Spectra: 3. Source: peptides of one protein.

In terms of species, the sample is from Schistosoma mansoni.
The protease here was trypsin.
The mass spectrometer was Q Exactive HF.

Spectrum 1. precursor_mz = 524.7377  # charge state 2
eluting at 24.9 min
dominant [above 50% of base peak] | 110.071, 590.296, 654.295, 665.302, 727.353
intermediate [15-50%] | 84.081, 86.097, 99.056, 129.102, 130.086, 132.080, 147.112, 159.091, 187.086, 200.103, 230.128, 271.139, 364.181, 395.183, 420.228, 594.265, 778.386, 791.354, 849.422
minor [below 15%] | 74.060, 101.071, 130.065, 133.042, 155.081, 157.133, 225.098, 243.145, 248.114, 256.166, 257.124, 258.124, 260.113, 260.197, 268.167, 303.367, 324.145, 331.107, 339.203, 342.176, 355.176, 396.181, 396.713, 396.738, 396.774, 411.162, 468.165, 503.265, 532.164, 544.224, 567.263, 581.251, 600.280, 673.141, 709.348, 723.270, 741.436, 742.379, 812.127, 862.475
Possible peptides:
#1 AWHSM[+15.9949]C[+57.0215]LK (confident)
Peaks accounted for: 147.112 y1, 260.197 y2, 420.228 y3, 567.263 y4, 654.295 y5, 791.354 y6, 396.181 y6^2+, 258.124 b2, 395.183 b3, 129.102 y1-H2O, 130.086 y1-NH3, 503.265 y4-CH4SO, 590.296 y5-CH4SO, 727.353 y6-CH4SO, 364.181 y6-CH4SO^2+, 230.128 a2, 532.164 internal HSM[+15.9949]C[+57.0215], 84.081 imm. K-NH3, 86.097 imm. L/I, 110.071 imm. H, 133.042 imm. C(cam), 159.091 imm. W
Probably co-isolated: GAAAIAASC[+57.0215]TR, 2+, precursor 524.76. Ions: 200.103 b3, 271.139 b4, 594.265 y5, 665.302 y6, 778.386 y7, 849.422 y8

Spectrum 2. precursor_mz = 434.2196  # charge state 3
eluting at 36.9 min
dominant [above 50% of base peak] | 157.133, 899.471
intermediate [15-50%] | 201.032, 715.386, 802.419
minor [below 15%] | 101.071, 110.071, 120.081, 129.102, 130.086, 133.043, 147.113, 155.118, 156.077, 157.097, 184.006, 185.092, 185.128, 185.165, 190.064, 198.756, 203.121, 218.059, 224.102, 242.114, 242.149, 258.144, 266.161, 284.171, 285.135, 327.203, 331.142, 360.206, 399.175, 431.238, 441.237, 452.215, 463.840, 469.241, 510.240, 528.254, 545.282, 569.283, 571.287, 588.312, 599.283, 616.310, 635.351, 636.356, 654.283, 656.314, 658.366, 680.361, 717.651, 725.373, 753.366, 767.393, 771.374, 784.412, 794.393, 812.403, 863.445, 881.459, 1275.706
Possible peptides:
#1 AIGC[+57.0215]PSGLNFHK (confident)
Peaks accounted for: 147.113 y1, 284.171 y2, 431.238 y3, 545.282 y4, 658.366 y5, 715.386 y6, 802.419 y7, 899.471 y8, 185.128 b2, 242.149 b3, 129.102 y1-H2O, 130.086 y1-NH3, 266.161 y2-H2O, 528.254 y4-NH3, 784.412 y7-H2O, 881.459 y8-H2O, 441.237 y8-H2O^2+, 157.133 a2, 157.097 internal PS-CO, 185.092 internal PS, 190.064 internal GC[+57.0215]-CO, 218.059 internal GC[+57.0215], 224.102 internal PSG-H2O, 242.114 internal PSG, 258.144 internal SGL, 285.135 internal FH, 331.142 internal IGC[+57.0215], 399.175 internal NFH, 469.241 internal PSGLN, 616.310 internal PSGLNF, 110.071 imm. H, 120.081 imm. F, 133.043 imm. C(cam)

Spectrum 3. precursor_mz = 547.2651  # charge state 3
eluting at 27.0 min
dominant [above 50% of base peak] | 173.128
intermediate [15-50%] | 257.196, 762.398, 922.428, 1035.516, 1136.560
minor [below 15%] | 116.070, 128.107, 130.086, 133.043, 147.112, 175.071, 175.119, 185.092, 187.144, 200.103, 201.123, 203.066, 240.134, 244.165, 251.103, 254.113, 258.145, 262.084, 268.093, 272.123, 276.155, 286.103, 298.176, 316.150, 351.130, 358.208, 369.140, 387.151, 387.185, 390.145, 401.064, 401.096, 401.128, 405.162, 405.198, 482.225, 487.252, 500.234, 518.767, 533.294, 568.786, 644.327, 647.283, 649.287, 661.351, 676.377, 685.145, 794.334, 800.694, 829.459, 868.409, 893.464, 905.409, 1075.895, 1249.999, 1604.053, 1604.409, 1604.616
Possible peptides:
#1 SLDSTTLC[+57.0215]TQKEEK (confident)
Peaks accounted for: 147.112 y1, 276.155 y2, 405.198 y3, 533.294 y4, 661.351 y5, 762.398 y6, 922.428 y7, 1035.516 y8, 1136.560 y9, 568.786 y9^2+, 201.123 b2, 316.150 b3, 130.086 y1-NH3, 258.145 y2-H2O, 387.185 y3-H2O, 644.327 y5-NH3, 905.409 y7-NH3, 173.128 a2, 175.071 internal DS-CO, 203.066 internal DS, 262.084 internal C[+57.0215]T, 358.208 internal TQK, 390.145 internal C[+57.0215]TQ, 405.162 internal DSTT, 487.252 internal TQKE, 133.043 imm. C(cam)

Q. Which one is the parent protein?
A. Putative crp1/csrp1/crip1 (G4VJG3).

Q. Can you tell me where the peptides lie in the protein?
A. AWHSMCLK (25-32), AIGCPSGLNFHK (125-136), SLDSTTLCTQKEEK (147-160).

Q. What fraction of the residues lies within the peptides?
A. A total of 34 of 189 residues (18%).